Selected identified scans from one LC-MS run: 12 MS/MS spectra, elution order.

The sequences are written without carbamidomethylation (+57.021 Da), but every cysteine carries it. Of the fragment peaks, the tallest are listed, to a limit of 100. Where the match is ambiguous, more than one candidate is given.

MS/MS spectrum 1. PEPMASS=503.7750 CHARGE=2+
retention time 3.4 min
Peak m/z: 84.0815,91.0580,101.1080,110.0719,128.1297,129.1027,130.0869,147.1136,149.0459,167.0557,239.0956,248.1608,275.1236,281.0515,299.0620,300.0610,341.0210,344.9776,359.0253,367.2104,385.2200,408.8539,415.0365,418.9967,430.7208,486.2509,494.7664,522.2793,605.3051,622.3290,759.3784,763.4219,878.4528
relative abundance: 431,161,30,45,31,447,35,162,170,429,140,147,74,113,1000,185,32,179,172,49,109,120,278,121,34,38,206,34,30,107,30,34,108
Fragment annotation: [(147.1136, "y1 +K"), (248.1608, "y2 +T"), (385.2200, "y3 +H"), (522.2793, "y4 +H"), (763.4219, "y6 +QL"), (878.4528, "y7 +D"), (622.3290, "b5"), (759.3784, "b6 +H"), (430.7208, "b7^2 +T"), (129.1027, "y1-18"), (130.0869, "y1-17"), (367.2104, "y3-18"), (605.3051, "b5-17"), (101.1080, "a1"), (494.7664, "precursor-18^2"), (84.0815, "imm. K-17"), (110.0719, "imm. H")]
ID: KDQLHHTK, firm
Measured neutral mass: 1005.535 Da

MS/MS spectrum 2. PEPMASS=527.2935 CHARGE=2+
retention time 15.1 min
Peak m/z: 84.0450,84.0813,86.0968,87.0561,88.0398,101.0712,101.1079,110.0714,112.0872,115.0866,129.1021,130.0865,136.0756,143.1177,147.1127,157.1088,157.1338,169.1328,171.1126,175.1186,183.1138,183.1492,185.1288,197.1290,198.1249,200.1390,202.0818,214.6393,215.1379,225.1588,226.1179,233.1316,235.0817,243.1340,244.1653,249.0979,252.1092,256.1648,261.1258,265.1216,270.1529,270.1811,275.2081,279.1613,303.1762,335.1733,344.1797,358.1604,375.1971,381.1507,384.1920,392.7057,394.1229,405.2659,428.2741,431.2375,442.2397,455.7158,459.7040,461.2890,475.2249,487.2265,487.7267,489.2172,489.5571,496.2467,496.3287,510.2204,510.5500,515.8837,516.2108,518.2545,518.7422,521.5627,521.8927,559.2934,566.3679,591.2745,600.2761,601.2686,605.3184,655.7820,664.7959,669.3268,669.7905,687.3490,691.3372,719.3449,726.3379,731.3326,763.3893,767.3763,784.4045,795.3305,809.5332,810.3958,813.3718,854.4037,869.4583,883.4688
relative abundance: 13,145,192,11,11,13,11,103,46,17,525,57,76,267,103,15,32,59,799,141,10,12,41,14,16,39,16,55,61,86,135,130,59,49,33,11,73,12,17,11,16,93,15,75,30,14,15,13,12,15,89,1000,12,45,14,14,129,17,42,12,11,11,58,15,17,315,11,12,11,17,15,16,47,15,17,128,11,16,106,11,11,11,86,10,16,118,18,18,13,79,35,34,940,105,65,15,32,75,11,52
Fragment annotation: [(175.1186, "y1 +R"), (303.1762, "y2 +Q"), (431.2375, "y3 +Q"), (559.2934, "y4 +Q"), (687.3490, "y5 +Q"), (344.1797, "y5^2"), (784.4045, "y6 +P"), (392.7057, "y6^2"), (883.4688, "y7 +V"), (442.2397, "y7^2"), (171.1126, "b2 +AV"), (270.1811, "b3 +V"), (157.1088, "y1-18"), (767.3763, "y6-17"), (384.1920, "y6-17^2"), (143.1177, "a2"), (169.1328, "int(VP-28)"), (197.1290, "int(VP)"), (198.1249, "int(PQ-28)"), (226.1179, "int(PQ)"), (84.0450, "imm. Q-17"), (101.0712, "imm. Q"), (112.0872, "imm. R-17")]
ID: AVVPQQQQR, firm
Measured neutral mass: 1052.572 Da

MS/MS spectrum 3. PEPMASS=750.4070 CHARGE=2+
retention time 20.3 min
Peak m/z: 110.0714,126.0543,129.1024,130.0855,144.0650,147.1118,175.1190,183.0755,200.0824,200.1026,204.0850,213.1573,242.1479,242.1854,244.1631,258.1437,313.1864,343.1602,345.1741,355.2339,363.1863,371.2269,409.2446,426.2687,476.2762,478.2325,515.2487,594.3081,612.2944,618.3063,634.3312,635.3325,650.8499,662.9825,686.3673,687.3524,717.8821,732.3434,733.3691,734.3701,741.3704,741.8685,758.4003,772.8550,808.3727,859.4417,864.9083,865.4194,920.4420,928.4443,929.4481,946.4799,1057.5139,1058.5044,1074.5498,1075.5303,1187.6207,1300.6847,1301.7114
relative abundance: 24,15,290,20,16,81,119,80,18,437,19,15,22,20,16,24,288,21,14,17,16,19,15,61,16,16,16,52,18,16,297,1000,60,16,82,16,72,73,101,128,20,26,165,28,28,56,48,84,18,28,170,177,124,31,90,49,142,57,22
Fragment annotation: [(147.1118, "y1 +K"), (758.4003, "y6"), (859.4417, "y7 +T"), (946.4799, "y8 +S"), (1074.5498, "y9 +Q"), (1187.6207, "y10 +L"), (594.3081, "y10^2"), (1300.6847, "y11 +I"), (650.8499, "y11^2"), (200.1026, "b2 +AQ"), (313.1864, "b3 +I"), (426.2687, "b4 +L"), (129.1024, "y1-18"), (130.0855, "y1-17"), (258.1437, "y2-17"), (515.2487, "y4-18"), (741.3704, "y6-17"), (929.4481, "y8-17"), (1057.5139, "y9-17"), (183.0755, "b2-17"), (409.2446, "b4-17"), (242.1479, "int(QI)"), (355.2339, "int(QIL)"), (612.2944, "int(PKEEQ)")]
ID: AQILQSTPKEEQK, firm
Measured neutral mass: 1498.799 Da

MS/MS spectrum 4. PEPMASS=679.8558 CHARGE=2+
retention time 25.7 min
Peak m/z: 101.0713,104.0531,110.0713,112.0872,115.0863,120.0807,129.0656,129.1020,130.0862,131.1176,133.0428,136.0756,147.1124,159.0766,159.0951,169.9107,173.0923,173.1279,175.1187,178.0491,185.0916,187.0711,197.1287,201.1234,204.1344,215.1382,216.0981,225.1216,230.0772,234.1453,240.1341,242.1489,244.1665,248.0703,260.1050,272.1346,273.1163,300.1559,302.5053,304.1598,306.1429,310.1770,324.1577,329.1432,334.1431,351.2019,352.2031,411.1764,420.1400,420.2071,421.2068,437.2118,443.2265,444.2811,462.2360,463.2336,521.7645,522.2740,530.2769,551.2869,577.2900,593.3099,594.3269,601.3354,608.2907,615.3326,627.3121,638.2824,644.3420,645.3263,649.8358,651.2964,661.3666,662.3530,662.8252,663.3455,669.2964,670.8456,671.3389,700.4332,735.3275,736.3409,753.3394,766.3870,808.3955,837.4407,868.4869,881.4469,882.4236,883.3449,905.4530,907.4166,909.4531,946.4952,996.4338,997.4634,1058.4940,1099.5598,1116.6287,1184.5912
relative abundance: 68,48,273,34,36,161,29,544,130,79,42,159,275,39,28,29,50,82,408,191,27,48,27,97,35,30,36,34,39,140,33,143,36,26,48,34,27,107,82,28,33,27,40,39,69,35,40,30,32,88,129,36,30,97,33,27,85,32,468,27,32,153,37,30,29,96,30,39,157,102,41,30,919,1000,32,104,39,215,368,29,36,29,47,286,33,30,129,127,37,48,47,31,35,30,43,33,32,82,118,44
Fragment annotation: [(175.1187, "y1 +R"), (522.2740, "y4 +PYS"), (766.3870, "y6 +PF"), (530.2769, "y8^2 +HR"), (300.1559, "b3 +LGE"), (437.2118, "b4 +H"), (593.3099, "b5 +R"), (837.4407, "b7 +PF"), (1184.5912, "b10 +PYS"), (905.4530, "y7-17"), (521.7645, "y8-17^2"), (670.8456, "precursor-18^2"), (671.3389, "precursor-17^2"), (110.0713, "imm. H"), (112.0872, "imm. R-17"), (120.0807, "imm. F"), (136.0756, "imm. Y")]
ID: LGEHRPFPYSR, good
Measured neutral mass: 1357.697 Da

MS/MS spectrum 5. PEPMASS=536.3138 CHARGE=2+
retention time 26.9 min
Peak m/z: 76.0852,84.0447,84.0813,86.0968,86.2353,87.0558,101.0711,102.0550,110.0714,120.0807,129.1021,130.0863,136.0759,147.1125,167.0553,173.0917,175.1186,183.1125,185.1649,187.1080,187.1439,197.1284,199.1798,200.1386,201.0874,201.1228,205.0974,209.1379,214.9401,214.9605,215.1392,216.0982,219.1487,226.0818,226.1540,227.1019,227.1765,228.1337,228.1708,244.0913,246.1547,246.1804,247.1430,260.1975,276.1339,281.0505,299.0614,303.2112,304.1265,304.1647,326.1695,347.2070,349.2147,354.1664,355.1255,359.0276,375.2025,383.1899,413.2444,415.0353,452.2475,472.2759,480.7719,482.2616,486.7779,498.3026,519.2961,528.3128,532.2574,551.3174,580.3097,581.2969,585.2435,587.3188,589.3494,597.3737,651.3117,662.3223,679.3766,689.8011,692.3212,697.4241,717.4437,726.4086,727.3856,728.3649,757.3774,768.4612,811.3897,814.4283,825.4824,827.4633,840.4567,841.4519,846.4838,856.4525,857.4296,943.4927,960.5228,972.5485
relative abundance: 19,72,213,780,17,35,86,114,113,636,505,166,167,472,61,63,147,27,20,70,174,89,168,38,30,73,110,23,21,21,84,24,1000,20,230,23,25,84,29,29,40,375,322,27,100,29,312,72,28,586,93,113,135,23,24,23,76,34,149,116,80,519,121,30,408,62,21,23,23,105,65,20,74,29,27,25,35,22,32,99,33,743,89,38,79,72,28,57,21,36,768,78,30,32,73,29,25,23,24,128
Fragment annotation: [(147.1125, "y1 +K"), (246.1804, "y2 +V"), (472.2759, "y4 +PE"), (697.4241, "y6 +PK"), (349.2147, "y6^2"), (768.4612, "y7 +A"), (825.4824, "y8 +G"), (413.2444, "y8^2"), (972.5485, "y9 +F"), (486.7779, "y9^2"), (247.1430, "b2 +VF"), (304.1647, "b3 +G"), (375.2025, "b4 +A"), (129.1021, "y1-18"), (130.0863, "y1-17"), (228.1708, "y2-18"), (219.1487, "a2"), (347.2070, "a4"), (205.0974, "int(FG)"), (226.1540, "int(PK)"), (227.1019, "int(PE)"), (276.1339, "int(FGA)"), (326.1695, "int(PEV)"), (452.2475, "int(PKPE)"), (551.3174, "int(PKPEV)"), (84.0447, "imm. E-18"), (84.0813, "imm. K-17"), (102.0550, "imm. E"), (120.0807, "imm. F")]
ID: VFGAPKPEVK, firm
Measured neutral mass: 1070.613 Da

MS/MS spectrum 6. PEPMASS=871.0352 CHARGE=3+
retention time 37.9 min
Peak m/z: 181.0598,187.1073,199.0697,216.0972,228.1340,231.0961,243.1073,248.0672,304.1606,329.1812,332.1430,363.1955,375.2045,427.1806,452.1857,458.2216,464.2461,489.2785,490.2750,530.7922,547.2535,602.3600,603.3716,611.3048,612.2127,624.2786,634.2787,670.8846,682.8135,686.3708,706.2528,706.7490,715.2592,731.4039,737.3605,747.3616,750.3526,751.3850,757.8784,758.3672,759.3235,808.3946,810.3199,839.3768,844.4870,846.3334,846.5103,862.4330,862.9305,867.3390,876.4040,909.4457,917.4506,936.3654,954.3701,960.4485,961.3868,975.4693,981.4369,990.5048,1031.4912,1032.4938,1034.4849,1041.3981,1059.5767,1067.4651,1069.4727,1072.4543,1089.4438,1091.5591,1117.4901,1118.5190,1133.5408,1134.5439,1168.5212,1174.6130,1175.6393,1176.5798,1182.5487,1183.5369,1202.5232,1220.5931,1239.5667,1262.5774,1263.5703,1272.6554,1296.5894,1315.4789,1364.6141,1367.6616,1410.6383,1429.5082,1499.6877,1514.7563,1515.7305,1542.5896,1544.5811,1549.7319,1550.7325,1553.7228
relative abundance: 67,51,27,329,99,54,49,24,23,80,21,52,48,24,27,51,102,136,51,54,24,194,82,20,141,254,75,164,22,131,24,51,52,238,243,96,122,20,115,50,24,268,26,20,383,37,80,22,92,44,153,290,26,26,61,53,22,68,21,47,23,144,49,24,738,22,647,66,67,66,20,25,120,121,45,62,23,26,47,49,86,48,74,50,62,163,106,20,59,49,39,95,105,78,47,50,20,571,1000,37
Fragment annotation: [(363.1955, "y3 +STR"), (464.2461, "y4 +T"), (624.2786, "y5 +C"), (737.3605, "y6 +L"), (808.3946, "y7 +A"), (909.4457, "y8 +T"), (1069.4727, "y9 +C"), (1182.5487, "y10 +I"), (1239.5667, "y11 +G"), (1296.5894, "y12 +G"), (1410.6383, "y13 +N"), (452.1857, "b4"), (612.2127, "b5 +C"), (810.3199, "b7 +PT"), (867.3390, "b8 +G"), (954.3701, "b9 +S"), (1041.3981, "b10 +S"), (1315.4789, "b12 +CN"), (1429.5082, "b14 +GG"), (715.2592, "b14^2"), (1542.5896, "b15 +I"), (936.3654, "b9-18"), (706.2528, "b14-18^2"), (706.7490, "b14-17^2"), (228.1340, "int(GGI)")]
ID: ADHQCPTGSSCNGGICTALCTSTR, good
Measured neutral mass: 2610.084 Da

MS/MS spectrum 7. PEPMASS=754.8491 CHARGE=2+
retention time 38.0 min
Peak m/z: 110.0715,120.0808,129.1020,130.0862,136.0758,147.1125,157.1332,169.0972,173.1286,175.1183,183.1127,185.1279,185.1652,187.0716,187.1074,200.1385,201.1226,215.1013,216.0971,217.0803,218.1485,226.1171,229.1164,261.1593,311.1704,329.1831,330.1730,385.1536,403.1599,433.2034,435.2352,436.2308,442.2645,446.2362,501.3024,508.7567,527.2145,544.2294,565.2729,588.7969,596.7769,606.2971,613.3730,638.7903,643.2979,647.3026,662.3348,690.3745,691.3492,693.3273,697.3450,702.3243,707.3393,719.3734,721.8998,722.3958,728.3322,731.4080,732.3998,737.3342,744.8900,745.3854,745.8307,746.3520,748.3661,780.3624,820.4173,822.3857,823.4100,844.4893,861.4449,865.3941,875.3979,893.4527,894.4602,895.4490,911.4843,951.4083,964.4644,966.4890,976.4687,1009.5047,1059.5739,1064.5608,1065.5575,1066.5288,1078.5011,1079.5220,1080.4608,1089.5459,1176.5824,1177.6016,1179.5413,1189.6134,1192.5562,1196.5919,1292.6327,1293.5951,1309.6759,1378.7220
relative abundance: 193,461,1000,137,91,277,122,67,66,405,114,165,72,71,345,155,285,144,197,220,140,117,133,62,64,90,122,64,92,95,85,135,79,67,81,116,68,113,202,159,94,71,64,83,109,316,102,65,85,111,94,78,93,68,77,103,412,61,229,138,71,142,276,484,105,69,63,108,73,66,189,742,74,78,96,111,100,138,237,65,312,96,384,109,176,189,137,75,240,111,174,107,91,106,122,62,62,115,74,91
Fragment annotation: [(175.1183, "y1 +R"), (435.2352, "y3 +PY"), (606.2971, "y5 +GN"), (693.3273, "y6 +S"), (822.3857, "y7 +E"), (951.4083, "y8 +E"), (1080.4608, "y9 +E"), (1179.5413, "y10 +V"), (1292.6327, "y11 +L"), (217.0803, "b2 +SE"), (702.3243, "y12-18^2"), (745.8307, "precursor-18^2"), (136.0758, "imm. Y")]
ID: SELVEEESGNPYR, good
Measured neutral mass: 1507.684 Da
Apparently also in the isolation window: EGFSLDEGTKAAER (2+), giving b2 187.0716, y4 446.2362, y7 732.3998, y8 861.4449, y9 976.4687, y10 1089.5459, y11 1176.5824

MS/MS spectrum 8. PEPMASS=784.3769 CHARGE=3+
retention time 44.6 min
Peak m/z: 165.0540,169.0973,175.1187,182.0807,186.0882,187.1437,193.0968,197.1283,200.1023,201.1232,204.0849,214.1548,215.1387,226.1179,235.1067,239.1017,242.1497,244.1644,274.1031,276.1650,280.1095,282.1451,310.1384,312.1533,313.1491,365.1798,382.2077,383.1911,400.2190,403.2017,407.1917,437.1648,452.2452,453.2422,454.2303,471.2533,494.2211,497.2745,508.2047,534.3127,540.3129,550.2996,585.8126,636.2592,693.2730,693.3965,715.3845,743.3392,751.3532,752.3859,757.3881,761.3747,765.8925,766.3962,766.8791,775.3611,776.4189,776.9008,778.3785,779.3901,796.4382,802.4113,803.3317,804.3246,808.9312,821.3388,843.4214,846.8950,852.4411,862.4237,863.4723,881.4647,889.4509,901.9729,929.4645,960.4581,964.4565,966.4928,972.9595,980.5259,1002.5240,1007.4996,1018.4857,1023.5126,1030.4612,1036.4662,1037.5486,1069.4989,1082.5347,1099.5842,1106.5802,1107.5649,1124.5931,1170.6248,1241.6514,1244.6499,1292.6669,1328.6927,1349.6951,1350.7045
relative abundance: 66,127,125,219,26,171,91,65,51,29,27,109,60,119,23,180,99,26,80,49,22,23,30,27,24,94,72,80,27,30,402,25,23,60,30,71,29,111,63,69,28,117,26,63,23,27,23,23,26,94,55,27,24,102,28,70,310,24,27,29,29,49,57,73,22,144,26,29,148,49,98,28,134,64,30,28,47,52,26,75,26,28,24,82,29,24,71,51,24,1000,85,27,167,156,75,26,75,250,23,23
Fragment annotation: [(182.0807, "y1 +Y"), (239.1017, "y2 +G"), (310.1384, "y3 +A"), (407.1917, "y4 +P"), (494.2211, "y5 +S"), (751.3532, "y8 +TVG"), (765.8925, "y16^2"), (274.1031, "b3 +SGE"), (437.1648, "b4 +Y"), (508.2047, "b5 +A"), (636.2592, "b6 +Q"), (693.2730, "b7 +G"), (821.3388, "b8 +Q"), (929.4645, "b19^2"), (972.9595, "b20^2 +S"), (757.3881, "y16-17^2"), (803.3317, "b8-18"), (804.3246, "b8-17"), (964.4565, "b20-17^2"), (778.3785, "precursor-18^3"), (226.1179, "int(PAG)"), (282.1451, "int(PPS)"), (313.1491, "int(GSPA)"), (400.2190, "int(PSSK)")]
ID: SGEYAQGQPPSSKPVSTVGSPAGY, firm
Measured neutral mass: 2350.109 Da

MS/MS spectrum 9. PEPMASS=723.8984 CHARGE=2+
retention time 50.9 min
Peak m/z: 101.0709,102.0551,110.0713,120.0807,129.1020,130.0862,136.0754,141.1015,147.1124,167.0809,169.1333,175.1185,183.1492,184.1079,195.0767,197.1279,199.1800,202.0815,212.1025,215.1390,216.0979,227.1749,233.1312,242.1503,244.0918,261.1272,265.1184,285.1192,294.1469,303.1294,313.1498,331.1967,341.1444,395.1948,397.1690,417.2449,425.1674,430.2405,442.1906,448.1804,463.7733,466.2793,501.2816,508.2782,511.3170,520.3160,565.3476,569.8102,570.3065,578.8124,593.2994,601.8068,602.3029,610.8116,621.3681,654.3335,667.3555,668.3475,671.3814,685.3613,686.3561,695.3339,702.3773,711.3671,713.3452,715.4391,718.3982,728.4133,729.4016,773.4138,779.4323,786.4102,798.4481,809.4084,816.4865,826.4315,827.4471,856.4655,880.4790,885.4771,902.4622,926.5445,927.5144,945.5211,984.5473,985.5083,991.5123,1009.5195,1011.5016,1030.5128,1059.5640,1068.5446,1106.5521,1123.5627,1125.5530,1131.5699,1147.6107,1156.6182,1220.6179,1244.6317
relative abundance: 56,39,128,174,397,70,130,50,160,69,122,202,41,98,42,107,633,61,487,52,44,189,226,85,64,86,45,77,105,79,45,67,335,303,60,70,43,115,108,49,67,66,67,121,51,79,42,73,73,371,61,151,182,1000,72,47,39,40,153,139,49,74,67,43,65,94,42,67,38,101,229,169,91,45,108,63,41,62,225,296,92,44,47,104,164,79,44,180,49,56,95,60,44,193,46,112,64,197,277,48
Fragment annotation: [(147.1124, "y1 +K"), (294.1469, "y2 +M(ox)"), (395.1948, "y3 +T"), (508.2782, "y4 +I"), (621.3681, "y5 +L"), (779.4323, "y7 +GT"), (880.4790, "y8 +T"), (1009.5195, "y9 +E"), (1123.5627, "y10 +N"), (1220.6179, "y11 +P"), (610.8116, "y11^2"), (667.3555, "y12^2 +I"), (227.1749, "b2 +II"), (826.4315, "b8"), (129.1020, "y1-18"), (130.0862, "y1-17"), (331.1967, "y3-64"), (816.4865, "y8-64"), (945.5211, "y9-64"), (991.5123, "y9-18"), (1059.5640, "y10-64"), (1156.6182, "y11-64"), (578.8124, "y11-64^2"), (601.8068, "y11-18^2"), (602.3029, "y11-17^2"), (809.4084, "b8-17"), (199.1800, "a2"), (341.1444, "int(PNE)"), (442.1906, "int(PNET)"), (102.0551, "imm. E")]
ID: IIPNETGTLITM(ox)K, firm
Measured neutral mass: 1445.782 Da

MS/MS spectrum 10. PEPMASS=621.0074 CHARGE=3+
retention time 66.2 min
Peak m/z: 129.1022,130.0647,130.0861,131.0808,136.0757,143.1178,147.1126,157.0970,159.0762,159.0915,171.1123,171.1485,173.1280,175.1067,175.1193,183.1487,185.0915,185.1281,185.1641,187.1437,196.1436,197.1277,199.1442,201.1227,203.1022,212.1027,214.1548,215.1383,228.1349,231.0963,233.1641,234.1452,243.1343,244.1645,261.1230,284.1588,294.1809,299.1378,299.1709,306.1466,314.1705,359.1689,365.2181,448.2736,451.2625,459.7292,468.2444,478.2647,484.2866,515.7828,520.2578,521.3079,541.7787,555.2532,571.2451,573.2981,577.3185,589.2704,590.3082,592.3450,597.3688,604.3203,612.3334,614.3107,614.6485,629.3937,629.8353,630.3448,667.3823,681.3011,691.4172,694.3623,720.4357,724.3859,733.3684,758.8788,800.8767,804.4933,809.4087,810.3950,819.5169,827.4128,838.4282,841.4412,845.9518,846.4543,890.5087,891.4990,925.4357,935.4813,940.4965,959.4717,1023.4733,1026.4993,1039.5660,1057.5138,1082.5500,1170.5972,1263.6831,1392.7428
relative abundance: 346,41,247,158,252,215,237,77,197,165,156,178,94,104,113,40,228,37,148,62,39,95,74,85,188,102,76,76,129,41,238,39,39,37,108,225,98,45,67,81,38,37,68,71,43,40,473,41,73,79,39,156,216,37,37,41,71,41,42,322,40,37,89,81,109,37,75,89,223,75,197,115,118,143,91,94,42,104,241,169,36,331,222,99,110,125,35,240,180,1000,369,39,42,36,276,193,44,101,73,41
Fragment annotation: [(147.1126, "y1 +K"), (294.1809, "y2 +F"), (365.2181, "y3 +A"), (521.3079, "y5 +GV"), (592.3450, "y6 +A"), (691.4172, "y7 +V"), (804.4933, "y8 +L"), (484.2866, "b6"), (597.3688, "b7 +L"), (841.4412, "b9 +ED"), (1057.5138, "b11 +SE"), (1170.5972, "b12 +L"), (129.1022, "y1-18"), (130.0861, "y1-17"), (520.2578, "b11-18^2")]
ID: KVAGGALEDSELVAGVAFK, firm
Measured neutral mass: 1860.000 Da

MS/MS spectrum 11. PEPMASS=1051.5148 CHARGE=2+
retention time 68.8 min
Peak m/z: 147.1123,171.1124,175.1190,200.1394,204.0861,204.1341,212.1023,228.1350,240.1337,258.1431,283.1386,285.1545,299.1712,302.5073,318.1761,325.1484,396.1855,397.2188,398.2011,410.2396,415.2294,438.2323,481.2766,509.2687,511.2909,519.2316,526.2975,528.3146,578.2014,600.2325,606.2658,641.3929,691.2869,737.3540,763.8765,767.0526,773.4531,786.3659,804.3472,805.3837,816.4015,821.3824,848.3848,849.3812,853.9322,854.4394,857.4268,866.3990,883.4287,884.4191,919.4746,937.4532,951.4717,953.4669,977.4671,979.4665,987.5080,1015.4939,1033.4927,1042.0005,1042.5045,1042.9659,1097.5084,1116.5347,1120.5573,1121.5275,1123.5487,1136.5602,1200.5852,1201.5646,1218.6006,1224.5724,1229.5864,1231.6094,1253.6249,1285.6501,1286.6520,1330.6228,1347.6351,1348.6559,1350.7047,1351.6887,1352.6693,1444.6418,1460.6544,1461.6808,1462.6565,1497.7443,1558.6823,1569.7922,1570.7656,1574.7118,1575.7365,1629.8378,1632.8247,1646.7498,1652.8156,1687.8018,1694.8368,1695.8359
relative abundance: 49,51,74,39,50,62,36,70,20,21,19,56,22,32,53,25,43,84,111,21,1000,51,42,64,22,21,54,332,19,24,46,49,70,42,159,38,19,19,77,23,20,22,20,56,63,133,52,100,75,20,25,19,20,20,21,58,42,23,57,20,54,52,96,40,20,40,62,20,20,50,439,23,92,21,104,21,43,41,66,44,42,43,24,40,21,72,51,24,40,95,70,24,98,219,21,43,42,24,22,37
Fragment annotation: [(147.1123, "y1 +K"), (204.1341, "y2 +G"), (318.1761, "y3 +N"), (415.2294, "y4 +P"), (528.3146, "y5 +L"), (641.3929, "y6 +I"), (919.4746, "y8 +DY"), (1121.5275, "y10 +SD"), (1218.6006, "y11 +P"), (1347.6351, "y12 +E"), (1461.6808, "y13 +N"), (1575.7365, "y14 +N"), (1646.7498, "y15 +A"), (171.1124, "b2 +GL"), (526.2975, "b6"), (883.4287, "b9 +NNE"), (1460.6544, "b14"), (397.2188, "y4-18"), (398.2011, "y4-17"), (511.2909, "y5-17"), (1200.5852, "y11-18"), (1201.5646, "y11-17"), (1330.6228, "y12-17"), (1444.6418, "y13-17"), (1558.6823, "y14-17"), (438.2323, "b5-17"), (509.2687, "b6-17"), (737.3540, "b8-17"), (866.3990, "b9-17"), (1042.0005, "precursor-18^2"), (1042.5045, "precursor-17^2"), (212.1023, "int(PN)"), (285.1545, "int(LGN)"), (691.2869, "int(PSDDYI)")]
ID: GLLGNANNEPSDDYILPNGK as its M+1 isotope, good
Measured neutral mass: 2101.015 Da (M+1 peak)

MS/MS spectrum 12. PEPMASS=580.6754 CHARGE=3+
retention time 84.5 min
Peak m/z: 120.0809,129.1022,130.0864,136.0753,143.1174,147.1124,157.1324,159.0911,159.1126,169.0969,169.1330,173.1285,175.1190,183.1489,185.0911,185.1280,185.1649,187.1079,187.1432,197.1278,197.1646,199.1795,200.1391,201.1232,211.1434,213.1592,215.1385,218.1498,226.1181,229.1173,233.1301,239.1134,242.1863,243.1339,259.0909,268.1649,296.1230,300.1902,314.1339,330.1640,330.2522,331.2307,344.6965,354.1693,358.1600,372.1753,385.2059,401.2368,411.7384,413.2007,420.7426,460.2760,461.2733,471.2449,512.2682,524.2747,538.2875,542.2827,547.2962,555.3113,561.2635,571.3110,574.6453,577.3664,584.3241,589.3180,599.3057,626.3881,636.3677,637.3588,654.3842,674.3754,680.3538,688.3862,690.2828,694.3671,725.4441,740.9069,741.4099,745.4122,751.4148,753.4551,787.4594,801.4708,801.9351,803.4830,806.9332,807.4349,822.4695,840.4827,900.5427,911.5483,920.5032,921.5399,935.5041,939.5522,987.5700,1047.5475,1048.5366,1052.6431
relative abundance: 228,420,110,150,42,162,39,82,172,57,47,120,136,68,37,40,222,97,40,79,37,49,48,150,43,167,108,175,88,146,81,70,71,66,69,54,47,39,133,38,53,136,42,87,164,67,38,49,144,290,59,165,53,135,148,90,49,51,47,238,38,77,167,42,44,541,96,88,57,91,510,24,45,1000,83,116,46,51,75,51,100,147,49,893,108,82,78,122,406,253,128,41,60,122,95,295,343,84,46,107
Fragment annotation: [(147.1124, "y1 +K"), (218.1498, "y2 +A"), (331.2307, "y3 +L"), (460.2760, "y4 +E"), (589.3180, "y5 +E"), (688.3862, "y6 +V"), (344.6965, "y6^2"), (801.4708, "y7 +I"), (401.2368, "y7^2"), (900.5427, "y8 +V"), (987.5700, "y9 +S"), (242.1863, "b2 +KL"), (555.3113, "b5 +PSE"), (654.3842, "b6 +V"), (753.4551, "b7 +V"), (840.4827, "b8 +S"), (420.7426, "b8^2"), (939.5522, "b9 +V"), (1052.6431, "b10 +I"), (129.1022, "y1-18"), (130.0864, "y1-17"), (200.1391, "y2-18"), (201.1232, "y2-17"), (571.3110, "y5-18"), (740.9069, "y14-18^2"), (741.4099, "y14-17^2"), (538.2875, "b5-17"), (636.3677, "b6-18"), (637.3588, "b6-17"), (822.4695, "b8-18"), (411.7384, "b8-18^2"), (921.5399, "b9-18"), (461.2733, "b9-18^2"), (626.3881, "a6"), (157.1324, "int(LA-28)"), (159.1126, "int(VS-28)"), (169.0969, "int(VS-18)"), (183.1489, "int(LP-28)"), (185.0911, "int(PS)"), (185.1280, "int(LA)"), (185.1649, "int(VI-28)"), (187.1079, "int(VS)"), (211.1434, "int(LP)"), (213.1592, "int(VI)"), (215.1385, "int(EL-28)"), (229.1173, "int(EV)"), (243.1339, "int(EL)"), (259.0909, "int(EE)"), (296.1230, "int(PSE-18)"), (300.1902, "int(SVI)"), (314.1339, "int(PSE)"), (358.1600, "int(VEE)"), (372.1753, "int(EEL)"), (413.2007, "int(PSEV)"), (471.2449, "int(IVEE)"), (512.2682, "int(PSEVV)"), (599.3057, "int(PSEVVS)")]
ID: KLPSEVVSVIVEELAK, firm
Measured neutral mass: 1739.004 Da

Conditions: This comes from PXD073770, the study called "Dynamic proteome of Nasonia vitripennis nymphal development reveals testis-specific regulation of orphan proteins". The sample material stems from Nasonia vitripennis. Peptides were produced with trypsin as the protease. Acquisition was done on Q Exactive HF.